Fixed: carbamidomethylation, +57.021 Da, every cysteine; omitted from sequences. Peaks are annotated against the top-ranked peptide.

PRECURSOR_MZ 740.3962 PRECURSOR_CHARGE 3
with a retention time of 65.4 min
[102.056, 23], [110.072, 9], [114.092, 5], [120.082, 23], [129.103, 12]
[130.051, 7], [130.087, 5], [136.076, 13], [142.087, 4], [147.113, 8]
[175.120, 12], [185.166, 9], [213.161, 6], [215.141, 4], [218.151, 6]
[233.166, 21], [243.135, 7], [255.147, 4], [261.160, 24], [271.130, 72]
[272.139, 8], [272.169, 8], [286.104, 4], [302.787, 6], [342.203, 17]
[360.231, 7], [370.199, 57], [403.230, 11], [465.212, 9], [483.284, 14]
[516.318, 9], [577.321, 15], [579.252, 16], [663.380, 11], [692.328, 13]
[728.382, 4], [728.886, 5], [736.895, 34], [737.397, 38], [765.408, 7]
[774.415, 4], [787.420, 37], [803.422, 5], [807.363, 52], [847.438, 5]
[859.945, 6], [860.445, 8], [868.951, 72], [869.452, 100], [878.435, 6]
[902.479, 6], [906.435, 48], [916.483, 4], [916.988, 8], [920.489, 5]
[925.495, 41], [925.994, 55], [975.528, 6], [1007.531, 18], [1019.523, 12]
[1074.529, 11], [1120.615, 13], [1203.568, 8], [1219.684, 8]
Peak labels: 175.120 [y1], 272.169 [y2], 577.321 [y5], 803.422 [y7], 736.895 [y13++], 787.420 [y14++], 868.951 [y15++], 925.495 [y16++], 142.087 [b1], 271.130 [b2], 370.199 [b3], 483.284 [b4], 255.147 [y2-NH3], 728.382 [y13-NH3++], 859.945 [y15-H2O++], 860.445 [y15-NH3++], 916.483 [y16-H2O++], 916.988 [y16-NH3++], 114.092 [a1], 243.135 [a2], 342.203 [a3], 185.166 [int. VL-CO], 213.161 [int. VL], 102.056 [Imm-E], 110.072 [Imm-H], 136.076 [Imm-Y], 728.886 [y13-NH3++ isotope], 737.397 [y13++ isotope], 869.452 [y15++ isotope], 925.994 [y16++ isotope]
Call: (fo)-IEVLYTPTAMIRPEPAHPR
Confidence: favoured
Measured neutral mass: 2218.167 Da

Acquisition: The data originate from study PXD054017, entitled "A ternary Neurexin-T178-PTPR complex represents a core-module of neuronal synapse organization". Species in the dataset: Mus musculus and Rattus norvegicus. Cleavage enzyme: trypsin. Peptide fragmentation: HCD.